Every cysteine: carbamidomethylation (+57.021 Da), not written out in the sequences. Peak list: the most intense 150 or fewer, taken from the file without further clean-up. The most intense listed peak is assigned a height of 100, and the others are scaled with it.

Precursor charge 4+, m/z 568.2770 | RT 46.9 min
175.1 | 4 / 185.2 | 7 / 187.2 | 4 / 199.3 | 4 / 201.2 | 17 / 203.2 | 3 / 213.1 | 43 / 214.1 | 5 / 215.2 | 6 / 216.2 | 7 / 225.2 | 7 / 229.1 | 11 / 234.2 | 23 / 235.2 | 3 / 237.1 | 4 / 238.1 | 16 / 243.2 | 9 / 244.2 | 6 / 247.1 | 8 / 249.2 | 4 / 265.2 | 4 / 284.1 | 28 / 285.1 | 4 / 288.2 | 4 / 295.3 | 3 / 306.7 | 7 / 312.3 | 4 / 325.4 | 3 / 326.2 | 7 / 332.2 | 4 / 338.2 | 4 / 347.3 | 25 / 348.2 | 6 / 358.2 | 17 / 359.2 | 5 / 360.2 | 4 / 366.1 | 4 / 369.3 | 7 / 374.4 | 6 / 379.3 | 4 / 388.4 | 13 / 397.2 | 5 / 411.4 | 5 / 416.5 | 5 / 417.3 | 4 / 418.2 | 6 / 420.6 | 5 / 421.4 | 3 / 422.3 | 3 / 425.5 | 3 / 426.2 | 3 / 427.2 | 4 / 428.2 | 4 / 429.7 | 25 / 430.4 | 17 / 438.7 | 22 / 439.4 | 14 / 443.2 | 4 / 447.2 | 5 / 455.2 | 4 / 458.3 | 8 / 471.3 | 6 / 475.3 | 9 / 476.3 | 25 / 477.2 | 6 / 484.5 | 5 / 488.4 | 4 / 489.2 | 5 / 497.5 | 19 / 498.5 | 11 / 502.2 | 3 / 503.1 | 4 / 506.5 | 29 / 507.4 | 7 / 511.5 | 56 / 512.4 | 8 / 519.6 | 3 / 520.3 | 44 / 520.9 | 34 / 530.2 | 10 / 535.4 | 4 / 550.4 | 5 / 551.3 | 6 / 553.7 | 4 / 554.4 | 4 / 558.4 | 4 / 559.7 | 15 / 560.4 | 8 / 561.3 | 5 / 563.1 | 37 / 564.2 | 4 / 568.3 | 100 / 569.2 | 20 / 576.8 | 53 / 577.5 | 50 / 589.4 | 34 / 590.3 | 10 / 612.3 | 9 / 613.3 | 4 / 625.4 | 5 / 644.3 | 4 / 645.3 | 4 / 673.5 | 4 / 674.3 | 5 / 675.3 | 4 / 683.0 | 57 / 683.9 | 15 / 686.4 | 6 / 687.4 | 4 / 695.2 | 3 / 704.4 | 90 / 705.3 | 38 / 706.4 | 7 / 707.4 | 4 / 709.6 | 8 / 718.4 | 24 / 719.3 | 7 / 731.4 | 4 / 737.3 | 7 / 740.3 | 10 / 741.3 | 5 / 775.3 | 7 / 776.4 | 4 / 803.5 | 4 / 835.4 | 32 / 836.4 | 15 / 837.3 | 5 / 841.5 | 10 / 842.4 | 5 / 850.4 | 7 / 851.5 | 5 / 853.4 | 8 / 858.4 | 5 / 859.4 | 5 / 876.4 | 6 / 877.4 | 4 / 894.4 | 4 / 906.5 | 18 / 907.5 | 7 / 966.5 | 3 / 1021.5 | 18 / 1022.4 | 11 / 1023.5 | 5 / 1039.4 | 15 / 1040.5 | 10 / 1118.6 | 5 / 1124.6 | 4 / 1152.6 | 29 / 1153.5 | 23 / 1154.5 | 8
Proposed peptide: HSLHHYTYLPDAMDLELSK
Confidence: almost certain, 99%
Lower-ranked matches: none
PTMs: none | Calculated mass: 2269.0838 Da | Intensity explained: 45% | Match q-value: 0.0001 | From protein: Nebulin (NEB, P20929) | Residues: 1163-1181 | Species: Homo sapiens | Precursor neutral mass: 2269.079 Da | Order taken from the database: H1-S2, S18-K19
Peaks accounted for: 225.2 is b2+, 234.2 is y2+, 238.1 is b4++, 338.2 is b3+, 347.3 is y3+, 388.4 is b6++, 438.7 is b7++, 458.3 is y4-H2O+, 475.3 is b4+, 476.3 is y4+, 477.2 is y4+ M+1, 511.5 is y9++, 520.3 is b8++, 559.7 is y10++, 576.8 is b9++, 589.4 is y5+, 590.3 is y5+ M+1, 612.3 is b5+, 613.3 is b5+ M+1, 683.0 is b11++, 686.4 is y6-H2O+, 704.4 is y6+, 705.3 is y6+ M+1, 709.6 is b12-H2O++, 718.4 is b12++, 835.4 is y7+, 836.4 is y7+ M+1, 841.5 is b14++, 858.4 is b7-H2O+, 876.4 is b7+, 877.4 is b7+ M+1, 906.5 is y8+, 907.5 is y8+ M+1, 1021.5 is y9+ or b8-H2O+, 1039.4 is b8+, 1040.5 is b8+ M+1, 1118.6 is y10+, 1152.6 is b9+, 1153.5 is b9+ M+1

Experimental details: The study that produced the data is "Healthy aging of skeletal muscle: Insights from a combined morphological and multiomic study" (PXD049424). Sample from Homo sapiens. Sample conditions: material: skeletal muscle biopsy; clinical group: healthy (no neuromuscular disorder); extract: whole tissue protein lysate, tryptic digest. Proteins were digested with trypsin. Run on Orbitrap Fusion Lumos, fragmented with HCD. MS2 resolution: low (0.5 m/z tolerance).